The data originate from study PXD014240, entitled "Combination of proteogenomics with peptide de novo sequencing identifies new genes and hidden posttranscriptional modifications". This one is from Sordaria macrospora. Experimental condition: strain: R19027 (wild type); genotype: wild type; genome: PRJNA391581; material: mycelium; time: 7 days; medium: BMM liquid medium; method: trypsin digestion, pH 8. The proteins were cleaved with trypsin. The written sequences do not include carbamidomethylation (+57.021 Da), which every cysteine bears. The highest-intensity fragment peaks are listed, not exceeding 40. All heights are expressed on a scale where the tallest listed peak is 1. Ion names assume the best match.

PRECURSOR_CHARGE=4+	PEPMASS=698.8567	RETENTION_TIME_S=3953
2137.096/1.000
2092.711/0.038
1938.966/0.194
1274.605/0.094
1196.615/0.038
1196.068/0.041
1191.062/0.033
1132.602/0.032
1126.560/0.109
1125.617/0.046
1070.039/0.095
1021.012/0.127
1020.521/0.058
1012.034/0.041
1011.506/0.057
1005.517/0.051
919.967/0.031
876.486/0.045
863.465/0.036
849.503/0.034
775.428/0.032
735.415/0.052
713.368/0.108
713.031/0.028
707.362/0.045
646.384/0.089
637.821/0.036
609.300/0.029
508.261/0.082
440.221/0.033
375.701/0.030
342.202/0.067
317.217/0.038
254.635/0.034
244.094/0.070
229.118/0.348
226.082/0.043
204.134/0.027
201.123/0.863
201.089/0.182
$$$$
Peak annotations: 2137.096 -> y19; 201.123 -> a2; 229.118 -> b2; 1938.966 -> y17; 1274.605 -> y12; 646.384 -> y6; 244.094 -> EN internal; 342.202 -> b3; 1020.521 -> y18++; 1011.506 -> y18-H2O++; 1005.517 -> y9; 876.486 -> y8; 226.082 -> EN-H2O internal; 317.217 -> y3; 637.821 -> y12++; 775.428 -> y7; 609.300 -> y11++; 713.031 -> y19+++; 204.134 -> y2
Leading candidate: DIIAENPTTFRLFGPDETESNKLGK
Confidence: very high
Other candidates: n/a
Explained intensity: 71% | Backbone bonds with an ion: 13 of 24 | Source protein: Phosphoketolase (SMACR_06396, A0A8S8ZI62) | Position in protein: 424-448 | Neutral mass: 2791.398 Da